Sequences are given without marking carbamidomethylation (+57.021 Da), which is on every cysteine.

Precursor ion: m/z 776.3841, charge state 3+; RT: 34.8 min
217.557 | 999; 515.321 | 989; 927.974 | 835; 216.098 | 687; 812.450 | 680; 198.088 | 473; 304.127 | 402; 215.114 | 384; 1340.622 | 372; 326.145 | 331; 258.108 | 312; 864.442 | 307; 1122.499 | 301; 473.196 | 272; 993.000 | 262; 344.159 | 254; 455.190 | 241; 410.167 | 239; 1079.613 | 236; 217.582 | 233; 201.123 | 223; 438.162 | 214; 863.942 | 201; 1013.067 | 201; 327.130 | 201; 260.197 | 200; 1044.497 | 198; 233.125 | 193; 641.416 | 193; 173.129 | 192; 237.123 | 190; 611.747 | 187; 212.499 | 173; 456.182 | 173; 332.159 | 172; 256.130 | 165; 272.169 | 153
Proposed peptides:
1. AGSQEGASMEGSRPAVPAEPGTLK	fairly high, 90%
Modifications: none
Molecular formula: C96H159N29O36S
Monoisotopic mass: 2326.1223 Da
Matched intensity: 55%
Bond coverage: 8 of 23
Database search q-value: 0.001
Residues the ladder does not order: A1-S3, G6-A7, S8-R13, P14-V16, P17-E19, P20-T22, L23-K24
Peak assignments: y2 at 260.197; y5 at 515.321; y8 at 812.450; y11 at 1079.613; y17++ at 863.942; y19++ at 927.974; b3 at 216.098; b4 at 344.159; b5 at 473.196; y4-NH3++ at 201.123; b3-H2O at 198.088; b4-H2O at 326.145; b4-NH3 at 327.130; b5-H2O at 455.190; int(PGT) at 256.130; int(QE) at 258.108; y17++ isotope at 864.442

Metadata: The analysed material came from Bos taurus. Experimental condition: material: anterior pituitary; treatment: high plane of nutrition; time: 21 weeks of age. For digestion, trypsin was used. Peptides were fragmented with HCD and the spectra were recorded on Q Exactive HF.